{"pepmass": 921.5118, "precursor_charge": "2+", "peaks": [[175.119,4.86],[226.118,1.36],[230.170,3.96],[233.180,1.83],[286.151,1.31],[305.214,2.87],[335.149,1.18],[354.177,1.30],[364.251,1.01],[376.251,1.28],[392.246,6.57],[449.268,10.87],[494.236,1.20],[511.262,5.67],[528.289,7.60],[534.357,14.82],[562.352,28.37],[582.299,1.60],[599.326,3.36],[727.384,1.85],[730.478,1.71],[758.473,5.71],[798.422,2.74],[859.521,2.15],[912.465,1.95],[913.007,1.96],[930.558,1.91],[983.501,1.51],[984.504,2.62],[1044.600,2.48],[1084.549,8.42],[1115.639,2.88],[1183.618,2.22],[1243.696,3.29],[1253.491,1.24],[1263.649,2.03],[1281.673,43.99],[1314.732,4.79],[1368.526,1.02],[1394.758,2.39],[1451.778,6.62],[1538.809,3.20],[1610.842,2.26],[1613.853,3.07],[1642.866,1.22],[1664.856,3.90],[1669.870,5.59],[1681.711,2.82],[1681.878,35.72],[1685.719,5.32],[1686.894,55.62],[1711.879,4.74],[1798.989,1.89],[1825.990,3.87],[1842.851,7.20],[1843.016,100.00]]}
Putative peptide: (tmtpro)-SGLPVTANAQAPQQR
Match probability: 0.99
Molecular formula: C72[13C]7H133N23[15N]2O25; Monoisotopic mass: 1841.0080 Da; Precursor mass error: +0.6 ppm; Bond coverage: 12 of 14; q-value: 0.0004; Taxon: Python bivittatus; Observed mass: 1841.009 Da; Residues whose order the peaks leave open: P12-Q14
Fragment matches: 562.35 = b(3), 534.36 = a(3), 449.27 = b(2), 1084.55 = y(10), 528.29 = y(4), 392.25 = b(1), 758.47 = b(5), 511.26 = y(4)-NH3, 175.12 = y(1), 1314.73 = b(11), 599.33 = y(5), 1243.70 = b(10), 1115.64 = b(9), 305.21 = tag ion, 798.42 = y(7), 1044.60 = b(8), 1394.76 = b(12)-NH3, 1183.62 = y(11), 859.52 = b(6), 1263.65 = y(12)-NH3, 913.01 = precursor-NH3^2, 912.47 = y(8), 930.56 = b(7), 727.38 = y(6), 730.48 = a(5), 582.30 = y(5)-NH3, 983.50 = y(9), 286.15 = y(2)-NH3, 354.18 = int(PQQ), 364.25 = a(1)

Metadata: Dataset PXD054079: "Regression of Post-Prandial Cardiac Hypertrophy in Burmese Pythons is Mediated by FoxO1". Taxon: Python bivittatus. Experimental condition: material: heart ventricle tissue; mixed: pooled feeding timepoints (TMT multiplex). Digestion was done with trypsin. The experiment used Q Exactive HF-X as its mass spectrometer. Fragment peaks have been charge-reduced to 1+ wherever their charge could be determined.